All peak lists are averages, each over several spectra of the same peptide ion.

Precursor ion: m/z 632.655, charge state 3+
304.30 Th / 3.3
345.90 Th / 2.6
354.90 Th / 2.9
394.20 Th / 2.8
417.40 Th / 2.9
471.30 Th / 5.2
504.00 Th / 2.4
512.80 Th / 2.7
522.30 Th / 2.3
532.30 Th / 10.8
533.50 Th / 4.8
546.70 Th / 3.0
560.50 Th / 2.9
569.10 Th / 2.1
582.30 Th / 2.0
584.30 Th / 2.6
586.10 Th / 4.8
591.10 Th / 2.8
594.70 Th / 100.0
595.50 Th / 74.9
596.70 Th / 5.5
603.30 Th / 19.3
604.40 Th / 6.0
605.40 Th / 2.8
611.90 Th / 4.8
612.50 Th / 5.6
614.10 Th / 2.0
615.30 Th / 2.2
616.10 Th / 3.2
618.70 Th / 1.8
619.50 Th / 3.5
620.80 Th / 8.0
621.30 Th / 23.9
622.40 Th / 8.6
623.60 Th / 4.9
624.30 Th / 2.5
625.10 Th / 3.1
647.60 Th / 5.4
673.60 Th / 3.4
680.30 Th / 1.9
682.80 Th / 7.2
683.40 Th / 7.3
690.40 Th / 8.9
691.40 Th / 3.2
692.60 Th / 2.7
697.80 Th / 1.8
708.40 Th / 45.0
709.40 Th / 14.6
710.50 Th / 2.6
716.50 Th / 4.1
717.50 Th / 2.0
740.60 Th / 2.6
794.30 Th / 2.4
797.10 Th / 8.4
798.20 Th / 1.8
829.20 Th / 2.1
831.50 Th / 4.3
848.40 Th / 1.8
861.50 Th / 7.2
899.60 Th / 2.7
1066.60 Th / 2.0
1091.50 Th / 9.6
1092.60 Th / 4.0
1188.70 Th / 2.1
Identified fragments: y2 at 304.30, y3 at 417.40, y4 at 532.30, y5 at 603.30, y6 at 716.50, y7 at 831.50, y9 at 1091.50, y10 at 1188.70, y10++ at 594.70, b5 at 522.30, b6 at 621.30, b7 at 708.40, b15++ at 797.10, b16++ at 861.50, b7-H2O at 690.40, y5 M+1 at 604.40, b6 M+1 at 622.40, b7-H2O M+1 at 691.40, b7 M+1 at 709.40, y6 M+1 at 717.50, y9 M+1 at 1092.60
Proposed peptide: HLEAAVSPPYDIADLER - 99%
Modifications: none
Chemical formula: C84H130N22O28
Theoretical neutral mass: 1894.9425 Da
Intensity explained: 57%
Stretches of unproven order: H1-A5, P9-Y10

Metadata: The sample derives from Rattus norvegicus. Fragmentation mode: CID. Expect fragment mass errors of up to 0.5 m/z.